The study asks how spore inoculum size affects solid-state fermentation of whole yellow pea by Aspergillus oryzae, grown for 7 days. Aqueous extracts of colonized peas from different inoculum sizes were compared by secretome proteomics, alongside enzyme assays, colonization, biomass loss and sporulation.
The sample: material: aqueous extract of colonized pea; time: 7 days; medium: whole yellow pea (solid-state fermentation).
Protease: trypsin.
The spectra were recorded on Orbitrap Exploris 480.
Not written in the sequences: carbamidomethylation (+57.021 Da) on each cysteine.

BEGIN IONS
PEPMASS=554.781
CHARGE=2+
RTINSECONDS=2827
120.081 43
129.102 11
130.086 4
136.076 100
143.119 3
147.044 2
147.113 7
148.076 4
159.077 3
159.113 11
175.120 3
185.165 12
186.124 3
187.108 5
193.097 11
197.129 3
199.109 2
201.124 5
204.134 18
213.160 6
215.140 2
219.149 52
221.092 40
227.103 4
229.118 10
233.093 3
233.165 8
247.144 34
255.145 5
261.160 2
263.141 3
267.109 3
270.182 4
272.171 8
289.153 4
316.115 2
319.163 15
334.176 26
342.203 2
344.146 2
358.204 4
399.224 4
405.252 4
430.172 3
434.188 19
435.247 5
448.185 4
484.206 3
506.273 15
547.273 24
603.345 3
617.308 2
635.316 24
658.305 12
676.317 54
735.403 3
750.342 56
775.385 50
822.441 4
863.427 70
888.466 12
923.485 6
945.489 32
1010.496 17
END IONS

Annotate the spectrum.
y1-18: 129.102
y1-17: 130.086
imm. Y: 136.076
y1: 147.113
int LV-28: 185.165
y2-18: 186.124
y2-17: 187.108
a2: 193.097
int VE-28: 201.124
y2: 204.134
int LV: 213.160
b2: 221.092
int VE: 229.118
int GLV: 270.182
y3: 319.163
b3: 334.176
int LVE: 342.203
int IDD: 344.146
int GLVE: 399.224
y4: 434.188
y5: 547.273
y6-18: 658.305
y6: 676.317
y7: 775.385
y8: 888.466
y9: 945.489

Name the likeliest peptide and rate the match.
1. YGLVEIDDGK	99%

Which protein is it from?
1,3-beta-glucanosyltransferase (AO090701000389, Q2U8L0, Aspergillus oryzae), residues 301 to 310.

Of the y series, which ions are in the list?
y1, y2, y3, y4, y5, y6, y7, y8 and y9.

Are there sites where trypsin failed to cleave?
No missed cleavages.